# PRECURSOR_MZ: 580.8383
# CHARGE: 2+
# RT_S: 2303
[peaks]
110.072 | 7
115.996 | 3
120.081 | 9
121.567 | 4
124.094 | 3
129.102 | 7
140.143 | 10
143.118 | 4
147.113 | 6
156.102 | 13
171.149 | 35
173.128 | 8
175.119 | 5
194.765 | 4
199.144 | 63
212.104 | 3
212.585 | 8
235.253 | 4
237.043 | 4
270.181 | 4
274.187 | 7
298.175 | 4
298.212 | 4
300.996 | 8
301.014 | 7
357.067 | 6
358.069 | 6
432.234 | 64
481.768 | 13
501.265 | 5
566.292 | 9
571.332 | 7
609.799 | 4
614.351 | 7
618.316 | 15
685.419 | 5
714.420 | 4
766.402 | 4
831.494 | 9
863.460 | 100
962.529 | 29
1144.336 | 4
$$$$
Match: VVVPK[+72.0211]YEVR
Est. probability: 0.90
Close rivals: none close
Molecular formula: C54H89N13O15 | Theoretical neutral mass: 1159.6601 Da | Precursor error: +1.7 ppm | Backbone bonds with an ion: 6 of 8 | Source protein: 60S ribosomal protein L4 (LOC113205950, A0A6J1SE25) | Stretches of unproven order: Y6-E7
Peaks accounted for: 175.119 is y1 | 274.187 is y2 | 566.292 is y4 | 766.402 is y5 | 863.460 is y6 | 432.234 is y6^2 | 962.529 is y7 | 481.768 is y7^2 | 199.144 is b2 | 298.212 is b3 | 171.149 is a2 | 270.181 is int(PK[+72.0211]-CO) | 298.175 is int(PK[+72.0211])

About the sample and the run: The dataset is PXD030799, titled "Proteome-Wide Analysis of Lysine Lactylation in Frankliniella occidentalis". Sample: Frankliniella sp. BIOUG14947-G11. Digested with trypsin. Instrument used: Q Exactive HF. Fragmentation used: HCD.